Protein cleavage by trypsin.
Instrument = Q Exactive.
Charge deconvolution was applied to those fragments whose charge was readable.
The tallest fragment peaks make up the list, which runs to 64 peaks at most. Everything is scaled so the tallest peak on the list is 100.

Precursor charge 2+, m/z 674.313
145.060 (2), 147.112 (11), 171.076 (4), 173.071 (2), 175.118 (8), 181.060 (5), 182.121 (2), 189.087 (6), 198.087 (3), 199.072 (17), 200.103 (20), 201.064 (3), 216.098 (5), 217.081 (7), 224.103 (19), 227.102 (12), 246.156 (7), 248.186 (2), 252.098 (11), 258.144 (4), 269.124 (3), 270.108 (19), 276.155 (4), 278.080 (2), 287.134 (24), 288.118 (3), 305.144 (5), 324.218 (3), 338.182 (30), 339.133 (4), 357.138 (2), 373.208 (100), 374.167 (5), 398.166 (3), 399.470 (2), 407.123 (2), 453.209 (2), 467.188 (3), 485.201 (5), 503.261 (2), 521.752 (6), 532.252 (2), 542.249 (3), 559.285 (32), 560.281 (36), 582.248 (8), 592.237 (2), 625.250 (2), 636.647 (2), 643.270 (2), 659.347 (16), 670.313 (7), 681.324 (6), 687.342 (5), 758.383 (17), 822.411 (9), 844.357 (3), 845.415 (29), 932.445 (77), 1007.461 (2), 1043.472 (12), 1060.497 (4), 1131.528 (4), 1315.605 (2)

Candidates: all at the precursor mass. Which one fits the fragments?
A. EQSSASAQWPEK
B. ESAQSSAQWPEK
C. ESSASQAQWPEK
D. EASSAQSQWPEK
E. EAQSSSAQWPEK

Option B. Matches (b and y ions) = 7 for A, 12 for B, 8 for C, 7 for D and 8 for E.

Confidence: high, 99%
Fragment matches:
147.112 → y1+
189.087 → a2+
198.087 → int. QS-H2O
199.072 → b2-H2O+
200.103 → int. AQ
216.098 → int. QS
217.081 → b2+
227.102 → int. PE
258.144 → y2-H2O+
269.124 → int. SAQ-H2O
270.108 → b3-H2O+
276.155 → y2+
287.134 → int. SAQ
288.118 → b3+
373.208 → y3+
374.167 → int. SAQS
398.166 → b4-H2O+
485.201 → b5-H2O+
521.752 → y9-H2O++
559.285 → y4+
643.270 → b7-H2O+
670.313 → y5-NH3+
687.342 → y5+
758.383 → y6+
845.415 → y7+
932.445 → y8+
1043.472 → y9-NH3+
1060.497 → y9+
1131.528 → y10+